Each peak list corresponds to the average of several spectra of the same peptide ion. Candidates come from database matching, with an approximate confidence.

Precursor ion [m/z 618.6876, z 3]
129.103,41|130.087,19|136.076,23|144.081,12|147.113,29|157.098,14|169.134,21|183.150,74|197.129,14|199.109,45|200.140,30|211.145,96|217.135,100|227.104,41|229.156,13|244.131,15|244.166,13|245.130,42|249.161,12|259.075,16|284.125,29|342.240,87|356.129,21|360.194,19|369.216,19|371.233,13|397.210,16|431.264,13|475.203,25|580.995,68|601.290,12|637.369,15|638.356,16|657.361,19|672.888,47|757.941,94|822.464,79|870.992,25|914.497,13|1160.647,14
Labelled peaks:
147.11,y1 +K
431.26,y4 +GNI
657.36,y6 +PE
1160.65,y10
637.37,y11++ +L
672.89,y12++ +A
757.94,y14++ +GI
822.46,y15++ +E
870.99,y16++ +P
581.00,y16+++
211.15,b2 +LP
397.21,b4 +EG
129.10,y1-H2O
130.09,y1-NH3
183.15,a2
369.22,a4
169.13,internal VP-CO
197.13,internal VP
199.11,internal PE-CO
227.10,internal PE
284.13,internal PEG
Possible peptides:
#1 LPEGIALTFRVPEGNIK, confident
Backbone bonds with an ion: 10 of 16
Stretches of unproven order: T8-V11, P12-E13, G14-I16

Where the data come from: Sample origin: Escherichia coli. Tandem mass spectra were obtained by HCD.